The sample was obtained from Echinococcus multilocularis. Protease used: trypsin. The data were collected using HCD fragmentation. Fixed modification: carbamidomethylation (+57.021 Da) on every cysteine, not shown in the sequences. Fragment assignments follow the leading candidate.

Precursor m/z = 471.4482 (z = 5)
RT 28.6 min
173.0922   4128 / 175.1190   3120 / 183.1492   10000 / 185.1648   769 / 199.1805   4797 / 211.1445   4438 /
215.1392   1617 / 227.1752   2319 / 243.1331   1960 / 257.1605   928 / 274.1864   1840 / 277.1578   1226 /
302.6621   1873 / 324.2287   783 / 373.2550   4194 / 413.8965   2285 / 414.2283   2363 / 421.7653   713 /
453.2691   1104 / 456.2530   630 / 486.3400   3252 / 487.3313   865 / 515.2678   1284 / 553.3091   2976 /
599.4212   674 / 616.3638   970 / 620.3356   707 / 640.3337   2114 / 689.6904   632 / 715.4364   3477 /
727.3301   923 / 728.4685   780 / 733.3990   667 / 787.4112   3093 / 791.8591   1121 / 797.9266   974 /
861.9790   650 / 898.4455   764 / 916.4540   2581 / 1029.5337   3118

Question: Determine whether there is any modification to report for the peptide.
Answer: None to report.

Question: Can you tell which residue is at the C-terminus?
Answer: That is arginine (R).

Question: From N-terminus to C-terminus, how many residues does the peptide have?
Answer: Peptide length = 21 residues.

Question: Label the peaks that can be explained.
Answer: y1 +R = 175.1190, y2 +V = 274.1864, y3 +V = 373.2550, y4 +L = 486.3400, y5 +L = 599.4212, y6 +E = 728.4685, y12++ = 733.3990, y13++ +E = 797.9266, y14++ +K = 861.9790, y18+++ = 689.6904, b2 +TA = 173.0922, y2-NH3 = 257.1605, y10-H2O++ = 616.3638

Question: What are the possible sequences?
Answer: TANSDAAKETDRLHDELLVVR (99%)
Probable second peptide in the scan: TAPILEFSPHTAK, charge 3, m/z 471.26; its peaks: y4 = 456.2530, y5 = 553.3091, y7 = 787.4112, y8 = 916.4540, y9 = 1029.5337